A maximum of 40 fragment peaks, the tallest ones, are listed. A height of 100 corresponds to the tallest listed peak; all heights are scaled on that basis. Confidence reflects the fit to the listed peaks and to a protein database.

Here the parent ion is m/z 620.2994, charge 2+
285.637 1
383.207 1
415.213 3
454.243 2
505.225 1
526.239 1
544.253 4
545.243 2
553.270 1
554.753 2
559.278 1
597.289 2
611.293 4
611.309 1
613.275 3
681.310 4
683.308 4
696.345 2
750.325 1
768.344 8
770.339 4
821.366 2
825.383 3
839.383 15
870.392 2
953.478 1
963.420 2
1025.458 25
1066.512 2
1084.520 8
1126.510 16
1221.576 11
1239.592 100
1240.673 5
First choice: LTWASHEKMH - confident
PTMs: none; Formula: C55H82N16O15S; Monoisotopic mass: 1238.5866 Da; Cleavages seen: 9 of 9; Protein's organism: Homo sapiens; Measured neutral mass: 1238.584 Da; Residues the ladder does not order: none
Peak assignments:
- b3-H2O, 383.207
- y3, 415.213
- b4-H2O, 454.243
- y4-H2O, 526.239
- y4, 544.253
- y9-H2O²⁺, 554.753
- b5, 559.278
- precursor-H2O²⁺, 611.293
- y5, 681.310
- b6, 696.345
- y6-H2O, 750.325
- y6, 768.344
- y7-H2O, 821.366
- b7, 825.383
- y7, 839.383
- b8, 953.478
- y8, 1025.458
- b9-H2O, 1066.512
- b9, 1084.520
- y9, 1126.510
- precursor, 1239.592

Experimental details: The biological source of the sample is Homo sapiens. The digesting enzyme was trypsin. The mass spectrometer used was timsTOF Pro, with CID as the fragmentation method.